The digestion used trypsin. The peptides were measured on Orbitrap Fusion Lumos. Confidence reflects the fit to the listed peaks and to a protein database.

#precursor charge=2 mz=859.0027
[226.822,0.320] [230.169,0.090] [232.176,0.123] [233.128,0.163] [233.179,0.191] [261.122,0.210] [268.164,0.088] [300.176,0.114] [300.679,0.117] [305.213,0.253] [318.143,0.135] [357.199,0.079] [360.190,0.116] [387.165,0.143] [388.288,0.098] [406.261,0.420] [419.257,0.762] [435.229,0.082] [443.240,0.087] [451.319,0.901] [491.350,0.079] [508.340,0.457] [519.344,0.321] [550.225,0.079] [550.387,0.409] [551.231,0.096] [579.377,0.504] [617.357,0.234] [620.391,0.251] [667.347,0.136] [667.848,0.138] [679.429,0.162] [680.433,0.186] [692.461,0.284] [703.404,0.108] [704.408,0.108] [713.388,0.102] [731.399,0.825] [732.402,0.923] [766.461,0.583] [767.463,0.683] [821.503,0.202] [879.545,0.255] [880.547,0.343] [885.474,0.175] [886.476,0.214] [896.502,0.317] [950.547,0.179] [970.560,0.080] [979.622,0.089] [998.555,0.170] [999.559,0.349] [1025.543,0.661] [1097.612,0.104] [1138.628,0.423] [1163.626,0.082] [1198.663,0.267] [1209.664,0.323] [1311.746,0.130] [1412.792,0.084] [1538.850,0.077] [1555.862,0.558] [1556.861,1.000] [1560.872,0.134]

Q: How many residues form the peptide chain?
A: Residue count: 10.

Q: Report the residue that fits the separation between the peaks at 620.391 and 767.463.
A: Gap: 147.072 | Match: phenylalanine (F) | Residue mass: 147.068

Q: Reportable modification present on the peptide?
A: Yes. Modification entry: a TMTpro tag on the N-terminus and a TMTpro tag on K10.

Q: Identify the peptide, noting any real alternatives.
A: [TMTpro]-TITFEEIAGK[TMTpro]
Confidence: near certain

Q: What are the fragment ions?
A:
305.213 cleaved tag
406.261 b1
451.319 y1
491.350 a2
508.340 y2
519.344 b2
579.377 y3
620.391 b3
692.461 y4
767.463 b4
821.503 y5
896.502 b5
950.547 y6
1025.543 b6
1097.612 y7
1138.628 b7
1198.663 y8
1209.664 b8
1311.746 y9

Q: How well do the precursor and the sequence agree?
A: The mass error is -2.7 ppm, as the calculated m/z is 859.0050.

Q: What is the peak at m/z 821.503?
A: The ion y5 gives the peak at m/z 821.503; it corresponds to the last 5 residues (EIAGK), charge 1+.

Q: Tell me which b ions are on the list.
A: b1, b2, b3, b4, b5, b6, b7 and b8.